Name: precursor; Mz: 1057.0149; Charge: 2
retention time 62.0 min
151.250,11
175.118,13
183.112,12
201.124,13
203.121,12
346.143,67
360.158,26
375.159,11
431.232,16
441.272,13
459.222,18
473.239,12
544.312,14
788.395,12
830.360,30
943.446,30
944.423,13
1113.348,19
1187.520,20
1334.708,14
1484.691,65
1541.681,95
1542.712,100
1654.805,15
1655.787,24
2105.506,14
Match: VMDLLGPSLEDLFNFC(+57.02)SR (probable, 90%)
Modifications: carbamidomethylation on C16 | Theoretical neutral mass: 2112.0020 Da | Explained intensity: 64% | Neutral mass: 2112.015 Da | Cleavage: one end was not made by the enzyme | Residues whose order the peaks leave open: V1-D3, P7-L9, E10-D11, F13-S17
Ion assignments: 175.118 y1 | 183.112 internal-SL-H2O | 201.124 internal-SL | 203.121 a2 | 346.143 b3 | 360.158 internal-MDL | 431.232 a4 | 459.222 b4 | 473.239 internal-MDLL | 830.360 y6 | 943.446 y7 | 1187.520 y9 | 1484.691 y12 | 1541.681 y13 | 1654.805 y14

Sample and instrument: Species: Homo sapiens. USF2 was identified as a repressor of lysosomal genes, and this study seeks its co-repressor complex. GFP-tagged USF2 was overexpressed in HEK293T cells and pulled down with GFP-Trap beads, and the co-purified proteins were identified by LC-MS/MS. The sample: strain: HEK293T; material: cells; genotype: overexpression of GFP-USF2; treatment: GFP-Trap pull-down (bait GFP-USF2); extract: GFP-Trap eluate. The peptides come from proteins digested with trypsin. MS instrument: Orbitrap Exploris 240 | fragmentation: HCD.